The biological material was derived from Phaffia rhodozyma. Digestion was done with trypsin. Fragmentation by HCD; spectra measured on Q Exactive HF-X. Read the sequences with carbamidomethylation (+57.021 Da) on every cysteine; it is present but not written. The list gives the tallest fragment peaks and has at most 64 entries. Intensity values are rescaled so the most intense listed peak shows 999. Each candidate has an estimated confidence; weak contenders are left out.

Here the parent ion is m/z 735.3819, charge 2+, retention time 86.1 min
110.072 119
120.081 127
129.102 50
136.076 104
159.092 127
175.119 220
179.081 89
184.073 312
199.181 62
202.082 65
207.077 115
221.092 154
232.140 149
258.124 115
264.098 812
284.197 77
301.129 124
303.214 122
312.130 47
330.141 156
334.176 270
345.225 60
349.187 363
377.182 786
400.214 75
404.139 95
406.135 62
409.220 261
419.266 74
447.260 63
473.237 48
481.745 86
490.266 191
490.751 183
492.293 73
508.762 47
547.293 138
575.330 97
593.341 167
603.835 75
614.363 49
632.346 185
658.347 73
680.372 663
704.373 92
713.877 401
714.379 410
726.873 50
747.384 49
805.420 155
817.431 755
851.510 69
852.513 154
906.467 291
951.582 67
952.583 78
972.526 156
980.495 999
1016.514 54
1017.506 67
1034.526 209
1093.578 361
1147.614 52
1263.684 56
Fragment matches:
980.495 y8
264.098 b2
377.182 b3
817.431 y7
680.372 y6
349.187 a3
1093.578 y9
409.220 y7 2+
175.119 y1
490.266 b4
632.346 y11 2+
490.751 y8 2+
593.341 y5
232.140 y2
547.293 y9 2+
120.081 imm F
301.129 int. YH
110.072 imm H
207.077 b1
136.076 imm Y
575.330 y5-H2O
179.081 a1
481.745 y8-H2O 2+
284.197 int. GLI
400.214 y7-H2O 2+
603.835 y10 2+
492.293 y4
447.260 int. GLIY
345.225 y3
1263.684 y11
726.873 precursor-NH3 2+
Top candidate: [+43.0058]-YGLIYHSTFIGR
Assignment confidence: probable
PTMs: carbamylation on the N-terminus
Elemental formula: C69H100N18O18
Precursor mass error: +2.0 ppm
Explained intensity: 64%
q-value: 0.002
Species: Phaffia rhodozyma